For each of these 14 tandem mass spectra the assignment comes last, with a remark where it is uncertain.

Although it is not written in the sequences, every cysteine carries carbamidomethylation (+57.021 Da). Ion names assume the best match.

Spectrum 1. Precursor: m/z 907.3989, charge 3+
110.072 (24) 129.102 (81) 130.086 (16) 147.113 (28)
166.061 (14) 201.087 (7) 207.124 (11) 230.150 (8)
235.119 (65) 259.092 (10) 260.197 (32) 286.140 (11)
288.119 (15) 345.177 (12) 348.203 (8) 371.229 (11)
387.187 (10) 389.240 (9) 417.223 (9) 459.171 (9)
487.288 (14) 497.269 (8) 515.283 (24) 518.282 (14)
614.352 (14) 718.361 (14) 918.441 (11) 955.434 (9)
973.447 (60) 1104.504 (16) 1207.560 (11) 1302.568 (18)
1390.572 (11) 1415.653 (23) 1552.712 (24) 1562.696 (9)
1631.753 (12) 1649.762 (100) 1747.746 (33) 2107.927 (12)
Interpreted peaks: 147.11 y1 +K, 260.20 y2 +L, 389.24 y3 +E, 518.28 y4 +E, 718.36 y6 +AE, 918.44 y8 +AE, 1104.50 y10 +GE, 1747.75 y15, 230.15 b2 +KT, 345.18 b3 +D, 515.28 b5 +AV, 614.35 b6 +V, 973.45 b9 +EDD, 1207.56 b11 +PH, 129.10 y1-H2O, 130.09 y1-NH3, 371.23 y3-H2O, 1302.57 y12-H3PO4, 1415.65 y13-H3PO4, 1552.71 y14-H3PO4, 1649.76 y15-H3PO4, 2107.93 y19-H3PO4, 497.27 b5-H2O, 955.43 b9-H2O, 487.29 a5, 201.09 EA internal, 207.12 PH-CO internal, 235.12 PH internal, 259.09 EE internal, 286.14 DAV internal, 288.12 TDA internal, 348.20 PHL internal, 387.19 TDAV internal, 459.17 VEDD internal, 110.07 H immonium
ID: KTDAVVEDDPHLS[Phospho]EGEAEAEEELK
Conf.: 0.98
PTMs: phosphorylation on S13
Residues the ladder does not order: K1-T2, A4-V5, E7-D9, P10-H11, L12-E14, G15-E16, A17-E18, A19-E20

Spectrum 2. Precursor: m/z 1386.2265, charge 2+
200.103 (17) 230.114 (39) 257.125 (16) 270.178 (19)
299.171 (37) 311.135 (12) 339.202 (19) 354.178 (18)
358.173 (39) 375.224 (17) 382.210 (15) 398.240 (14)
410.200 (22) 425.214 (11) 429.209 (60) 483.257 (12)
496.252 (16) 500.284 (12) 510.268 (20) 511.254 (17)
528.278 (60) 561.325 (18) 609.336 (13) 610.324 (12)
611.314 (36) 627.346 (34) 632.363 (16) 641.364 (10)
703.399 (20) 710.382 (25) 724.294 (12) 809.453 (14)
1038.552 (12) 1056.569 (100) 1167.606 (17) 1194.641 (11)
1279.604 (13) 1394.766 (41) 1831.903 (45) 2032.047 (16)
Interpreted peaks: -
ID: unknown

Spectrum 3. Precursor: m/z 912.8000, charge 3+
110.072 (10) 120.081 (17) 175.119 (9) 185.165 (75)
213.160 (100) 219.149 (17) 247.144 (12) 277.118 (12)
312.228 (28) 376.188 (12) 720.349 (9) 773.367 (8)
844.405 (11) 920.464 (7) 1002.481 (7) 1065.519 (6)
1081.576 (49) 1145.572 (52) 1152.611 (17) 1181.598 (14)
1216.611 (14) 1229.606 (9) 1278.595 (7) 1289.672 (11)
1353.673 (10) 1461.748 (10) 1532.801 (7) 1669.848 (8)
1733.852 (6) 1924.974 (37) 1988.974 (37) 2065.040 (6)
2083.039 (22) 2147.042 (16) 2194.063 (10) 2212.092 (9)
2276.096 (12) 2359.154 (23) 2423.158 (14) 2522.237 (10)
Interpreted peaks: 175.12 y1 +R, 720.35 y6, 920.46 y8 +SL, 1145.57 y10 +PQ, 1216.61 y11 +A, 1353.67 y12 +H, 1733.85 y16, 1988.97 y19 +PSA, 2147.04 y21 +GT, 2276.10 y22 +E, 2423.16 y23 +F, 2522.24 y24 +V, 213.16 b2 +VI, 312.23 b3 +V, 1081.58 y10-CH4SO, 1152.61 y11-CH4SO, 1289.67 y12-CH4SO, 1461.75 y14-CH4SO, 1532.80 y15-CH4SO, 1669.85 y16-CH4SO, 1924.97 y19-CH4SO, 2083.04 y21-CH4SO, 1065.52 y21-NH3^2, 2212.09 y22-CH4SO, 2359.15 y23-CH4SO, 185.17 a2, 219.15 VF-CO internal, 247.14 VF internal, 277.12 FE internal, 376.19 VFE internal, 110.07 H immonium, 120.08 F immonium
ID: VIVFEGTPSAHATAHAPQSLLNGM[Oxidation]NR isolated at M+2
Conf.: 0.90
PTMs: oxidation on M24
Residues the ladder does not order: V1-I2, G6-T7, P8-A10, H11-A14, P17-Q18, S19-L20, L21-N25

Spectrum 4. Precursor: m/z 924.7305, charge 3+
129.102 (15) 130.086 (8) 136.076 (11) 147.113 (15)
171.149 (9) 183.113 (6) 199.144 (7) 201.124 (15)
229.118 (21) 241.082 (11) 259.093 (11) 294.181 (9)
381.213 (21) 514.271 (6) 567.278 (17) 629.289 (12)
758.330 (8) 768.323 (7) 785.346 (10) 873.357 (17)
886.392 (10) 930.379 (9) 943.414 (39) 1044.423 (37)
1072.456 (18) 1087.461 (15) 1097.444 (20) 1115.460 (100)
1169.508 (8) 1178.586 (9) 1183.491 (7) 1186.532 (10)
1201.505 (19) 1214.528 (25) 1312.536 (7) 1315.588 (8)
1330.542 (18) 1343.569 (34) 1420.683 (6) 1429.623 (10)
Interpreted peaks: 147.11 y1 +K, 294.18 y2 +F, 381.21 y3 +S, 567.28 y5 +GE, 785.35 y6 +W[Dioxidation], 886.39 y7 +T, 943.41 y8 +G, 1072.46 y9 +E, 1201.51 y10 +E, 1330.54 y11 +E, 1429.62 y12 +V, 629.29 b5, 758.33 b6 +E, 873.36 b7 +D, 930.38 b8 +G, 1044.42 b9 +N, 1115.46 b10 +A, 1214.53 b11 +V, 1343.57 b12 +E, 129.10 y1-H2O, 130.09 y1-NH3, 768.32 y6-NH3, 1183.49 y10-H2O, 1312.54 y11-H2O, 1097.44 b10-H2O, 1087.46 a10, 1186.53 a11, 201.12 ID-CO internal, 229.12 ID internal, 241.08 EE-H2O internal, 259.09 EE internal
ID: ERIDDEDGNAVEVEEEGTW[Dioxidation]GESFK
Conf.: 0.90
PTMs: dioxidation on W19
Residues the ladder does not order: E1-D5, G20-E21

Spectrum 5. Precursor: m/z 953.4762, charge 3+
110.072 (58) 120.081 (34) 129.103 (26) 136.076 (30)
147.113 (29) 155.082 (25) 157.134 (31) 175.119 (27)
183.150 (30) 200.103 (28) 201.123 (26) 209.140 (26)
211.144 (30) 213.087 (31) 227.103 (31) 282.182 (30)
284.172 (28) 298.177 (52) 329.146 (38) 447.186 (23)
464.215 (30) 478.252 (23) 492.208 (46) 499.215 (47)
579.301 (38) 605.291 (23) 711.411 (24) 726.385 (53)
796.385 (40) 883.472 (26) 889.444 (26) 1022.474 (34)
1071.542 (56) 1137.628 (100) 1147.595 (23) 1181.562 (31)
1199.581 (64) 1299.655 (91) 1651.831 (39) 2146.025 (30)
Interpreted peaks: 147.11 y1 +K, 284.17 y2 +H, 711.41 y6, 1137.63 y10, 1651.83 y15, 282.18 b3 +ALP, 129.10 y1-H2O, 157.13 a2, 298.18 PLS internal, 499.22 PTQGD internal, 110.07 H immonium
ID: ALPLSPTQGDPEPDSTNPESIIQSVHK isolated at M+1
Conf.: 0.50
Lower-ranked matches: ALPLSPTQ[Deamidated]GDPEPDSTNPESIIQSVHK 0.05

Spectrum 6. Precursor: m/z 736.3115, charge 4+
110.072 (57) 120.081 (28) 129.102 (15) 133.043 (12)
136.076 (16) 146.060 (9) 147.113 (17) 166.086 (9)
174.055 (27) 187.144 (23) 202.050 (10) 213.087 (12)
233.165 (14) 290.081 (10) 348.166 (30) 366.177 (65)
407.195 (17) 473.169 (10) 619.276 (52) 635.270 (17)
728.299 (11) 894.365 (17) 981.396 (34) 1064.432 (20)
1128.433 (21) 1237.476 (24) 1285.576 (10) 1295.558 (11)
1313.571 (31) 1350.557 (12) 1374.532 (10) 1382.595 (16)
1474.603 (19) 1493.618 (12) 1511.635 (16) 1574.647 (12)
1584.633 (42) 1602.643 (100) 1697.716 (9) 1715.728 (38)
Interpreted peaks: 147.11 y1 +K, 407.20 y3 +ME, 619.28 y5 +PD, 894.37 y7 +GW[Dioxidation], 981.40 y8 +S, 1128.43 y9 +M[Oxidation], 366.18 b3 +EVH, 1313.57 b11, 1602.64 b13 +CE, 1715.73 b14 +L, 129.10 y1-H2O, 1064.43 y9-CH4SO, 348.17 b3-H2O, 1295.56 b11-H2O, 728.30 b12-H2O^2, 1584.63 b13-H2O, 1697.72 b14-H2O, 1285.58 a11, 1574.65 a13, 213.09 PD internal, 290.08 CE internal, 473.17 PDME internal, 110.07 H immonium, 133.04 C(cam) immonium, 136.08 Y immonium
ID: EVHPGLYHCGYCELVM[Oxidation]SGW[Dioxidation]PDMEK
Conf.: 0.40

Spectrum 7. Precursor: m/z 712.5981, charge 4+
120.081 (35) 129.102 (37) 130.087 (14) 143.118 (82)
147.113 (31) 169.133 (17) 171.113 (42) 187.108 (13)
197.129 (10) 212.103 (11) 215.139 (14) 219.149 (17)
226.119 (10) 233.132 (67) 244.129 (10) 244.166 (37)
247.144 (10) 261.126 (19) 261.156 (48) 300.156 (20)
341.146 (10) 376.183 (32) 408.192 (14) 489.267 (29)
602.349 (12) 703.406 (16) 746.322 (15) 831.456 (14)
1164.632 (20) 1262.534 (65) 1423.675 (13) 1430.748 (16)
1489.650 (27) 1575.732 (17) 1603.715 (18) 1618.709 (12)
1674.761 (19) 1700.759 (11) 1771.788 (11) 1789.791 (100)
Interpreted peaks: 147.11 y1 +K, 261.16 y2 +N, 376.18 y3 +D, 489.27 y4 +I, 602.35 y5 +I, 831.46 y7 +QT, 171.11 b2 +GL, 300.16 b3 +E, 1603.72 b15, 1674.76 b16 +A, 1789.79 b17 +D, 129.10 y1-H2O, 130.09 y1-NH3, 244.13 y2-NH3, 1771.79 b17-H2O, 143.12 a2, 1575.73 a15, 197.13 TI-H2O internal, 212.10 PN internal, 215.14 TI internal
ID: GLELDPNNEQLATGLADVQQTIIDNK and a calcium ion in place of two protons (+37.947 Da), position not fixed by the fragments
Conf.: 0.40

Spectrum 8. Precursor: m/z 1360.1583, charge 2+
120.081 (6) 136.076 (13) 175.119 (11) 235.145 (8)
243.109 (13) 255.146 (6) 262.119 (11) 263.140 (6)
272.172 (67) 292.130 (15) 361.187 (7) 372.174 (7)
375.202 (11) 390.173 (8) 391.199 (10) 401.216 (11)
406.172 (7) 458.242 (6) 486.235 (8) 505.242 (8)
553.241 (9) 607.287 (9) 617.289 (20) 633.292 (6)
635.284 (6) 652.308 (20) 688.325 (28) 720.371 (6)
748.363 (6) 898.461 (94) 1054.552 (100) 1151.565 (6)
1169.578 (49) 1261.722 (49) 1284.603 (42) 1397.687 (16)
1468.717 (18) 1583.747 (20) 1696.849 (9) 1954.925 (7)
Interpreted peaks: 175.12 y1 +R, 272.17 y2 +P, 401.22 y3 +E, 617.29 y5 +SE, 688.33 y6 +A, 898.46 y8 +PI, 1054.55 y10 +GV, 1169.58 y11 +N[Deamidated], 1284.60 y12 +D, 1397.69 y13 +I, 1468.72 y14 +A, 1583.75 y15 +D, 1696.85 y16 +I, 1954.93 y18 +EE, 263.14 b2 +VY, 391.20 b3 +Q, 505.24 b4 +N, 652.31 b5 +F, 255.15 y2-NH3, 1151.57 y11-H2O, 635.28 b5-NH3, 748.36 b6-NH3, 235.15 a2, 243.11 QN internal, 262.12 NF internal, 292.13 YQ internal, 372.17 IEE internal, 375.20 NFI internal, 406.17 YQN internal, 553.24 YQNF internal, 120.08 F immonium, 136.08 Y immonium
ID: VYQNFIEEIDAIDN[Deamidated]GVPIASEEPR
Conf.: 0.99
PTMs: deamidation on N14
Residues the ladder does not order: V1-Y2, G15-V16, P17-I18, S20-E21

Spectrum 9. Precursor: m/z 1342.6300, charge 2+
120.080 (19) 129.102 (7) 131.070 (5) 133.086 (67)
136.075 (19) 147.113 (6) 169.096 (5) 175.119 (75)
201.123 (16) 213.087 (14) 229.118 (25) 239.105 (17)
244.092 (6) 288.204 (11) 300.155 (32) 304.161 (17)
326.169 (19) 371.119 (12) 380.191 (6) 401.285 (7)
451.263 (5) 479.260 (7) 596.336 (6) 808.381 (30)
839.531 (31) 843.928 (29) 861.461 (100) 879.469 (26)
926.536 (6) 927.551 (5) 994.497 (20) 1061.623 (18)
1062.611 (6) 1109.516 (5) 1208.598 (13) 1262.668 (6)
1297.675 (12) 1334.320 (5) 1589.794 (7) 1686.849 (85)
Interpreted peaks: 175.12 y1 +R, 288.20 y2 +L, 401.29 y3 +I, 879.47 y6 +W[Oxidation]FE, 994.50 y7 +D, 1109.52 y8 +D, 1208.60 y9 +V, 1589.79 y13, 1686.85 y14 +P, 843.93 y14^2, 229.12 b2 +DL, 300.16 b3 +A, 861.46 y6-H2O, 201.12 a2, 169.10 PA internal, 380.19 PPAN internal, 479.26 PPANV internal, 120.08 F immonium, 136.08 Y immonium
ID: DLAYDDGTFPPANVVDDW[Oxidation]FEILR
Conf.: 0.70

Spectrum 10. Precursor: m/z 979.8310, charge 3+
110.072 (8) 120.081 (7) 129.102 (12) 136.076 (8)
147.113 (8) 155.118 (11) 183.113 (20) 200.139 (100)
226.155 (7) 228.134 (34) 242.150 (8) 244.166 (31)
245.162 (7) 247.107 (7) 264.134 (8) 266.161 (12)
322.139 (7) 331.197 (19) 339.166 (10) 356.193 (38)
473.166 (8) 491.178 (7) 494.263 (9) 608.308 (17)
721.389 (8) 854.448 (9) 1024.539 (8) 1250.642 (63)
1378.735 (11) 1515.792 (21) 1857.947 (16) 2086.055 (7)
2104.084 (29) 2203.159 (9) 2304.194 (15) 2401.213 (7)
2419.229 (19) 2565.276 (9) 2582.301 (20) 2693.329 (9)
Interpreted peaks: 147.11 y1 +K, 244.17 y2 +P, 331.20 y3 +S, 494.26 y4 +Y, 608.31 y5 +N, 721.39 y6 +L, 1024.54 y8 +W[Trp->Kynurenin]L, 1250.64 y10 +PE, 1378.74 y11 +K, 1515.79 y12 +H, 1857.95 y15 +NLD, 2104.08 y17 +FV, 2203.16 y18 +V, 2304.19 y19 +T, 2419.23 y20 +D, 2582.30 y21 +Y, 228.13 b2 +NL, 356.19 b3 +Q, 129.10 y1-H2O, 226.16 y2-H2O, 2401.21 y20-H2O, 2565.28 y21-NH3, 2693.33 y22-NH3, 339.17 b3-NH3, 200.14 a2, 242.15 LQ internal, 266.16 HK internal, 110.07 H immonium, 120.08 F immonium, 136.08 Y immonium
ID: NLQYDTVFVNLDHKPEW[Trp->Kynurenin]LLNYSPK
Conf.: 0.85
PTMs: oxidation to kynurenine on W17
Residues the ladder does not order: N1-L2, F8-V9, N10-D12, P15-E16, W17-L18

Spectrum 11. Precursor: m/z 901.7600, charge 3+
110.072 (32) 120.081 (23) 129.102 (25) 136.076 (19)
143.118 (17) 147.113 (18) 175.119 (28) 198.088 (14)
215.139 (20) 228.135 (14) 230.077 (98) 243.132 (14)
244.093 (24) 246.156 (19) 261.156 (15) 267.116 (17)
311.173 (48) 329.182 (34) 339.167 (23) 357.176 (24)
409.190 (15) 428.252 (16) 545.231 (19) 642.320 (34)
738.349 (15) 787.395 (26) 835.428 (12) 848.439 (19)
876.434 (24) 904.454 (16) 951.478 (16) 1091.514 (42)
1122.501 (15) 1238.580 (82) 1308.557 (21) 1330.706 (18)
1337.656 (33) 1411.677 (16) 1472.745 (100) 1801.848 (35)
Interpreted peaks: 175.12 y1 +R, 642.32 b6, 876.43 b8 +PH, 1122.50 b10 +MD, 1308.56 b12 +GE, 835.43 y7-CH4SO, 1330.71 y12-CH4SO, 848.44 a8, 110.07 H immonium, 120.08 F immonium
ID: LRGEGEPHMDGEPGDLIM[Oxidation]VFTTER isolated at M+1
Conf.: 0.60
Lower-ranked matches: LNTLQSQGVDDDTVEKMREEMHK 0.15

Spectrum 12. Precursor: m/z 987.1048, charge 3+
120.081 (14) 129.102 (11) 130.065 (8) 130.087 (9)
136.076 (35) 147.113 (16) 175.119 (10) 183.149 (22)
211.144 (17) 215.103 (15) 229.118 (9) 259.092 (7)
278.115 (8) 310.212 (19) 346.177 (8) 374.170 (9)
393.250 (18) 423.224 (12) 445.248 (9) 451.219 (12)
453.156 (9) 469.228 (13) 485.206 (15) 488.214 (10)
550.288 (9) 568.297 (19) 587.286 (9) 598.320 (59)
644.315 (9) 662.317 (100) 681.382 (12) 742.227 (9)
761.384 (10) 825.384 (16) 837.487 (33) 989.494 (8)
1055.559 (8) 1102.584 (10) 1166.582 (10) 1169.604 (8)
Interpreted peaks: 147.11 y1 +K, 393.25 y3 +FV, 837.49 y7, 1055.56 y9 +SM, 1169.60 y10 +N, 215.10 b2 +VD, 742.23 b6, 129.10 y1-H2O, 130.09 y1-NH3, 346.18 PTF internal, 445.25 PTFV internal, 120.08 F immonium, 136.08 Y immonium
ID: VDVDECEDIATEYNINSMPTFVFVK with an aluminium ion in place of three protons (+23.958 Da) (unlocalised)
Conf.: 0.40

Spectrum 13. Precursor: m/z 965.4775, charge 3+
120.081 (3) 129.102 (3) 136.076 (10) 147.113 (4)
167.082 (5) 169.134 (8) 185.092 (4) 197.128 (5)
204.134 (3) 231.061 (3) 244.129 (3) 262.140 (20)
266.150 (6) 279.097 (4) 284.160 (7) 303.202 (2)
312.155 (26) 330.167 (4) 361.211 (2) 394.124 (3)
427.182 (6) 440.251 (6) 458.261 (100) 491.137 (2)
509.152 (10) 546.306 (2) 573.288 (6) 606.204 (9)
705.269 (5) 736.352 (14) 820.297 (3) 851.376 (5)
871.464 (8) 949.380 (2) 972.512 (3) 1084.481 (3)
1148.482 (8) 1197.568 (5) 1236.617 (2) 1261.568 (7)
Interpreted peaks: 147.11 y1 +K, 204.13 y2 +G, 303.20 y3 +V, 546.31 y5 +GW, 871.46 y8 +PEV, 972.51 y9 +T, 1236.62 y11 +YT, 1148.48 b10, 1261.57 b11 +I, 129.10 y1-H2O, 1084.48 b10-CH4SO, 1197.57 b11-CH4SO, 120.08 F immonium, 136.08 Y immonium
ID: GM[Oxidation]PVHFNYDAIPSVIYTTPEVGWVGK isolated at M+1
Conf.: 0.85
PTMs: oxidation on M2
Residues the ladder does not order: G1-A10, P12-I15, Y16-T17, P19-V21, G22-W23

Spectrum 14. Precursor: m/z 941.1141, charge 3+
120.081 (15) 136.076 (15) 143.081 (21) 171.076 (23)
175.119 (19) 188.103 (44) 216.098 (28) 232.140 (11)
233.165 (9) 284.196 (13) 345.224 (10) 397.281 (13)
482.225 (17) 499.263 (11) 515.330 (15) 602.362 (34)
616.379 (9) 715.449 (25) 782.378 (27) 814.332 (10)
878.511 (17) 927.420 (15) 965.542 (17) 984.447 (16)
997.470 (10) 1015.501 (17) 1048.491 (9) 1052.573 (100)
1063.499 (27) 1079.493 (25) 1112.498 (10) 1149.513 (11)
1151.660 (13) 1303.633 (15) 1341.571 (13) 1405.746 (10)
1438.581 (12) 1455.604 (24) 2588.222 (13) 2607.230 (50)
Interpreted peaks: 175.12 y1 +R, 232.14 y2 +G, 345.22 y3 +L, 515.33 y5 +GL, 602.36 y6 +S, 715.45 y7 +L, 878.51 y8 +Y, 965.54 y9 +S, 1052.57 y10 +S, 1303.63 y25^2, 216.10 b2 +NT, 997.47 b10, 2588.22 y25-H2O, 188.10 a2, 284.20 GLL internal, 499.26 PSASR internal, 136.08 Y immonium
ID: NTPSASRPAN[Deamidated]NSEDNNVSSYLSGLLGR
Conf.: 0.75

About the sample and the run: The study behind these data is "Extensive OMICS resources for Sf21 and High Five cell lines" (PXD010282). The study's record names Spodoptera frugiperda and Trichoplusia ni. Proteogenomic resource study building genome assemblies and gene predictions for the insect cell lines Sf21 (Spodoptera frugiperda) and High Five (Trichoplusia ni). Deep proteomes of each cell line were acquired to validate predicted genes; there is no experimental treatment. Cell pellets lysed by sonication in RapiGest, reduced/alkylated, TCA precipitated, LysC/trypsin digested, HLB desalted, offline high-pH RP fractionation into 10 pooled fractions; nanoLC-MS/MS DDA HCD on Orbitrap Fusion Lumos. Proteins were digested with trypsin. Fragments with a clear isotope pattern were recalculated as singly charged ions.